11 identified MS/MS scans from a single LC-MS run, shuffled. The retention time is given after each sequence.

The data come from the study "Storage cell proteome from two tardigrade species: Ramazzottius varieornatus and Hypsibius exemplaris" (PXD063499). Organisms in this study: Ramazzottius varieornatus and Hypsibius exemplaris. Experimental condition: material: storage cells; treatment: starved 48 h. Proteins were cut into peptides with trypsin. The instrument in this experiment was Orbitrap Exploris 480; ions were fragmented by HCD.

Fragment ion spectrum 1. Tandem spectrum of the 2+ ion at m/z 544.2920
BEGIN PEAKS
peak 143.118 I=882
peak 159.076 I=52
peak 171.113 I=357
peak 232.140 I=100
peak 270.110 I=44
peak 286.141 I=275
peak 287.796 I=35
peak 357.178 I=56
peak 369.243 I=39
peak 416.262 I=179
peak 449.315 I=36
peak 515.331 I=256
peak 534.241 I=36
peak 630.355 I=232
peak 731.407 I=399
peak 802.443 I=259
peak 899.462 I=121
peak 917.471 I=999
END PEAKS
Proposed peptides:
1) AVDATDVAIGR, 0.99
Labelled peaks: 232.140 [y2], 416.262 [y4], 515.331 [y5], 630.355 [y6], 731.407 [y7], 802.443 [y8], 917.471 [y9], 171.113 [b2], 286.141 [b3], 357.178 [b4], 899.462 [y9-H2O], 143.118 [a2]
Elution time: 53.0 minutes

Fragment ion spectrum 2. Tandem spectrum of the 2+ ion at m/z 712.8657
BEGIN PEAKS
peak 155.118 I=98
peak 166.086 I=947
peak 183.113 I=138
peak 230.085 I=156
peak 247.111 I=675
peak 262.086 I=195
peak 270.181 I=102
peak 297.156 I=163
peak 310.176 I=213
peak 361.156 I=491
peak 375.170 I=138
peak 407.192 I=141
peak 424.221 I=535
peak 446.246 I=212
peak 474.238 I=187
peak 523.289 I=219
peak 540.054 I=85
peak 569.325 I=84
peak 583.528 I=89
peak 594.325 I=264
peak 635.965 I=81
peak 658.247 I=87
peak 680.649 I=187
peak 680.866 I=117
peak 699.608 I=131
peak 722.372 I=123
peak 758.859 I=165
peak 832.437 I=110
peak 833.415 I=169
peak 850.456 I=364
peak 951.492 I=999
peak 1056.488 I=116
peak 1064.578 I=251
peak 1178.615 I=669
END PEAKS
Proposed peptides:
1) VM[Oxidation]NLTQQAVNYK, 0.99
Labelled peaks: 310.176 [y2], 424.221 [y3], 523.289 [y4], 594.325 [y5], 722.372 [y6], 850.456 [y7], 951.492 [y8], 1064.578 [y9], 1178.615 [y10], 247.111 [b2], 361.156 [b3], 474.238 [b4], 407.192 [y3-NH3], 833.415 [y7-NH3], 183.113 [b2-CH4SO], 297.156 [b3-CH4SO], 446.246 [a4], 680.866 [p-CH4SO++], 262.086 [int. M[Oxidation]N], 375.170 [int. M[Oxidation]NL]
Elution time: 51.5 minutes

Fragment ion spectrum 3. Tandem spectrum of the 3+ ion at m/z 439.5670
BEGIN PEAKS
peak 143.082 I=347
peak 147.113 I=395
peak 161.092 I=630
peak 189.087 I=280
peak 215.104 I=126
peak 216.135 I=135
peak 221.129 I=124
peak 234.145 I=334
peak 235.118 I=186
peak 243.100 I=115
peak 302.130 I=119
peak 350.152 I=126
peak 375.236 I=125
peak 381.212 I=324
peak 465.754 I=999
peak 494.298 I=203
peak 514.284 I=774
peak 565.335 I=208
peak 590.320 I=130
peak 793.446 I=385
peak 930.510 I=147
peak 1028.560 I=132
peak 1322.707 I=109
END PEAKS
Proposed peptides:
1) TSTPHDLALFSK, 0.99
Labelled peaks: 147.113 [y1], 234.145 [y2], 381.212 [y3], 494.298 [y4], 565.335 [y5], 793.446 [y7], 930.510 [y8], 465.754 [y8++], 514.284 [y9++], 189.087 [b2], 216.135 [y2-H2O], 161.092 [a2], 235.118 [int. PH]
Elution time: 60.6 minutes

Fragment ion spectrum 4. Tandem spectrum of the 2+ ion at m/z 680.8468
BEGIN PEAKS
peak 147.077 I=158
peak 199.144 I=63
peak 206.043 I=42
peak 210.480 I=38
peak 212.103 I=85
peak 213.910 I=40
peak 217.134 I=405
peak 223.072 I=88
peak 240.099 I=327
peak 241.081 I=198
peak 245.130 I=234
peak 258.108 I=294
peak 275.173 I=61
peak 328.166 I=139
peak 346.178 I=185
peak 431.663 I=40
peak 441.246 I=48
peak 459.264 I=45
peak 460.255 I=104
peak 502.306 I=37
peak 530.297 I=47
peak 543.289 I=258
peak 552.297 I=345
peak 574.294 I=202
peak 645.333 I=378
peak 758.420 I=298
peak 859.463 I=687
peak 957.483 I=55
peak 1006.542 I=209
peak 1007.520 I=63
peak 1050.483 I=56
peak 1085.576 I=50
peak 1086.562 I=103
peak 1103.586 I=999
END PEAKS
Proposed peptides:
1) EQPFTLANGQQK, 0.99
Labelled peaks: 275.173 [y2], 460.255 [y4], 574.294 [y5], 645.333 [y6], 758.420 [y7], 859.463 [y8], 1006.542 [y9], 1103.586 [y10], 552.297 [y10++], 258.108 [b2], 1085.576 [y10-H2O], 1086.562 [y10-NH3], 543.289 [y10-H2O++], 240.099 [b2-H2O], 241.081 [b2-NH3], 217.134 [int. PF-CO], 245.130 [int. PF], 328.166 [int. PFT-H2O], 346.178 [int. PFT], 459.264 [int. PFTL], 530.297 [int. PFTLA]
Elution time: 54.7 minutes

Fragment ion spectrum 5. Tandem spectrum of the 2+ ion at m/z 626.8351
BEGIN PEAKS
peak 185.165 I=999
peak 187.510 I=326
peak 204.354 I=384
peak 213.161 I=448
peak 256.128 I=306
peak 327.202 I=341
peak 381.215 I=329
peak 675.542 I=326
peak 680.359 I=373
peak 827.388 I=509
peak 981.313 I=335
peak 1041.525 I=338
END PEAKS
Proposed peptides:
1) LVNVM[Oxidation]AEVFSK, 0.99
Labelled peaks: 381.215 [y3], 680.359 [y6], 827.388 [y7], 213.161 [b2], 327.202 [b3], 185.165 [a2]
Elution time: 72.8 minutes

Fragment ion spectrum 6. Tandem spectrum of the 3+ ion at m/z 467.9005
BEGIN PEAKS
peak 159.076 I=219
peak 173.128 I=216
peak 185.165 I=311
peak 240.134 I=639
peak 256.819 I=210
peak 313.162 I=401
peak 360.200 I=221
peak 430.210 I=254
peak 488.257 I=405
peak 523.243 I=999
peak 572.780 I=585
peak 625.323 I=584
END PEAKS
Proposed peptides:
1) GSLVGESFHQNAR, 0.99
Labelled peaks: 360.200 [y3], 488.257 [y4], 625.323 [y5], 313.162 [y5++], 430.210 [y7++], 523.243 [y9++], 572.780 [y10++], 240.134 [b3-H2O]
Elution time: 41.7 minutes

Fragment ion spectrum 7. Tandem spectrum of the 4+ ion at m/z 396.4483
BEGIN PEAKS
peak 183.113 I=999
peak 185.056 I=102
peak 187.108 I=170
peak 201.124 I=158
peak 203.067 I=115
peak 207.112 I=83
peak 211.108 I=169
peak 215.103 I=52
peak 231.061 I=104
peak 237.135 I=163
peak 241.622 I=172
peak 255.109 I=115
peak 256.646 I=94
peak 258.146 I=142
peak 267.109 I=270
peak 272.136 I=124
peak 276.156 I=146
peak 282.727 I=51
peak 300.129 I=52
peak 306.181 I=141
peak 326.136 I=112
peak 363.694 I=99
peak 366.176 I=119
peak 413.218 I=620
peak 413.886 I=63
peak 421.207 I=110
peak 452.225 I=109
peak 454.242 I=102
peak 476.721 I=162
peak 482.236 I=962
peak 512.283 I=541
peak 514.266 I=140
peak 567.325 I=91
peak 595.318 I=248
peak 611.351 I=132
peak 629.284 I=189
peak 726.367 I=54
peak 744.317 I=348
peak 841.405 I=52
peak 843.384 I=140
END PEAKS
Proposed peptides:
1) EVDRLEDDVVHEK, 0.99
Labelled peaks: 276.156 [y2], 413.218 [y3], 207.112 [y3++], 512.283 [y4], 256.646 [y4++], 611.351 [y5], 306.181 [y5++], 363.694 [y6++], 841.405 [y7], 421.207 [y7++], 413.886 [y10+++], 452.225 [y11+++], 258.146 [y2-H2O], 476.721 [y8-H2O++], 211.108 [b2-H2O], 326.136 [b3-H2O], 482.236 [b4-H2O], 241.622 [b4-H2O++], 595.318 [b5-H2O], 201.124 [a2], 187.108 [int. VD-CO], 203.067 [int. DD-CO], 215.103 [int. VD], 231.061 [int. DD], 237.135 [int. VH], 267.109 [int. HE], 272.136 [int. DR], 366.176 [int. VHE], 514.266 [int. DRLE]
Elution time: 44.4 minutes

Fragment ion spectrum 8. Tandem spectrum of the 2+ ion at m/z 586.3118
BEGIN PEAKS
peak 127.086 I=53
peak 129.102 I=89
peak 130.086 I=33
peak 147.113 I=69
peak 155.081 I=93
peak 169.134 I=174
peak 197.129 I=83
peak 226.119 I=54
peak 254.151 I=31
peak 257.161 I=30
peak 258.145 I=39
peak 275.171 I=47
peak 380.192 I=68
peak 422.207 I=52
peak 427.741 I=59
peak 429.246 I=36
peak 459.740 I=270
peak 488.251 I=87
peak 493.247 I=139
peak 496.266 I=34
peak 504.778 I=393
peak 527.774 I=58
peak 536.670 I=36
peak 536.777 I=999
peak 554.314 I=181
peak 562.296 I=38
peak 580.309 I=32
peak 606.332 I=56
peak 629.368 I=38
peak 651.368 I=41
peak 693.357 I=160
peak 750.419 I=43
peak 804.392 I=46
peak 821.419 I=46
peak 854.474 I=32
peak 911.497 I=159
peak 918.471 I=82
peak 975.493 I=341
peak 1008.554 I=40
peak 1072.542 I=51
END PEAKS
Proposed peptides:
1) VPGPQSIAM[Oxidation]QK, 0.99
Labelled peaks: 147.113 [y1], 275.171 [y2], 422.207 [y3], 493.247 [y4], 606.332 [y5], 693.357 [y6], 821.419 [y7], 918.471 [y8], 459.740 [y8++], 975.493 [y9], 488.251 [y9++], 1072.542 [y10], 536.777 [y10++], 197.129 [b2], 254.151 [b3], 750.419 [b8], 129.102 [y1-H2O], 130.086 [y1-NH3], 257.161 [y2-H2O], 258.145 [y2-NH3], 429.246 [y4-CH4SO], 804.392 [y7-NH3], 854.474 [y8-CH4SO], 427.741 [y8-CH4SO++], 911.497 [y9-CH4SO], 1008.554 [y10-CH4SO], 504.778 [y10-CH4SO++], 527.774 [y10-H2O++], 169.134 [a2], 554.314 [p-CH4SO++], 127.086 [int. PG-CO], 155.081 [int. PG], 226.119 [int. PQ], 380.192 [int. PGPQ], 580.309 [int. PGPQSI]
Elution time: 43.3 minutes

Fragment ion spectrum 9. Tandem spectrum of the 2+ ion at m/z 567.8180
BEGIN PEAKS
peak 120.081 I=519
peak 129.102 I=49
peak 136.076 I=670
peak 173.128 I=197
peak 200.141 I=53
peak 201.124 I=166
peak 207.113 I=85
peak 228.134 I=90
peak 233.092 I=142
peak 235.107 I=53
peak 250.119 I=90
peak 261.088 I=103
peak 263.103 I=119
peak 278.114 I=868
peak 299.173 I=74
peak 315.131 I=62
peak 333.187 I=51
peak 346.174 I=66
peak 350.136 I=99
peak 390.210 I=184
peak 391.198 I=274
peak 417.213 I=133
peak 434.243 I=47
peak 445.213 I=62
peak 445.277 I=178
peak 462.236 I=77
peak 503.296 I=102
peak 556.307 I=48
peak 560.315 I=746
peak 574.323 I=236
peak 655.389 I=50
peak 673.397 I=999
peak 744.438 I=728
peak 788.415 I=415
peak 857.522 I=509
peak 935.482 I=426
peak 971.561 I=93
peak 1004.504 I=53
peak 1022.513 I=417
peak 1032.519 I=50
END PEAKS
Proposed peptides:
1) YNLALGLGASR, 0.99
Labelled peaks: 333.187 [y3], 390.210 [y4], 503.296 [y5], 560.315 [y6], 673.397 [y7], 744.438 [y8], 857.522 [y9], 971.561 [y10], 278.114 [b2], 391.198 [b3], 462.236 [b4], 655.389 [y7-H2O], 261.088 [b2-NH3], 445.213 [b4-NH3], 250.119 [a2], 434.243 [a4], 200.141 [int. NL-CO], 228.134 [int. NL], 299.173 [int. NLA], 136.076 [immonium Y]
Elution time: 77.7 minutes

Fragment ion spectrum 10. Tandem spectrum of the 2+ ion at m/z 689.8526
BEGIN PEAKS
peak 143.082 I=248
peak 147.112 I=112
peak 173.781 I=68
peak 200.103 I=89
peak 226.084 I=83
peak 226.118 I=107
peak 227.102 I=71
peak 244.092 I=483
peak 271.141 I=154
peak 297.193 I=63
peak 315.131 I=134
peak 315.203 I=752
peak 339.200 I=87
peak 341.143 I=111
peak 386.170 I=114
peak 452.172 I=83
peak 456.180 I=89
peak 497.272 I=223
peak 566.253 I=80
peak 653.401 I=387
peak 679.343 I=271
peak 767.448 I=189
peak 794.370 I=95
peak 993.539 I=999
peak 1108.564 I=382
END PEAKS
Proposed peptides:
1) AAQDPENPQIPAK, 0.99
Labelled peaks: 147.112 [y1], 315.203 [y3], 653.401 [y6], 767.448 [y7], 993.539 [y9], 497.272 [y9++], 1108.564 [y10], 143.082 [b2], 271.141 [b3], 386.170 [b4], 297.193 [y3-H2O], 200.103 [int. AQ], 226.118 [int. PQ], 227.102 [int. PE], 244.092 [int. QD], 315.131 [int. AQD], 341.143 [int. QDP], 679.343 [int. PENPQI]
Elution time: 40.8 minutes

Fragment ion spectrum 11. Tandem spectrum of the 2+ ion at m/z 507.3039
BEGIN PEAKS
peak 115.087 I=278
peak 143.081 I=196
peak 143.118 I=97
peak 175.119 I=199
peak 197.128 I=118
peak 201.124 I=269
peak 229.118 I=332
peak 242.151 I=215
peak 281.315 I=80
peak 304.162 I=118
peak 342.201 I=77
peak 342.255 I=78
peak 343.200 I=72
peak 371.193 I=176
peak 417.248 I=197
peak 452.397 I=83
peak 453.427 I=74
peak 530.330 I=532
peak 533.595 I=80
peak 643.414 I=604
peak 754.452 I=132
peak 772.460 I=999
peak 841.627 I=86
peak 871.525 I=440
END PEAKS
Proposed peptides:
1) AAVEIILER, 0.99
Labelled peaks: 175.119 [y1], 304.162 [y2], 417.248 [y3], 530.330 [y4], 643.414 [y5], 772.460 [y6], 871.525 [y7], 143.081 [b2], 242.151 [b3], 371.193 [b4], 754.452 [y6-H2O], 115.087 [a2], 343.200 [a4], 201.124 [int. VE-CO], 229.118 [int. VE], 342.201 [int. VEI]
Elution time: 72.9 minutes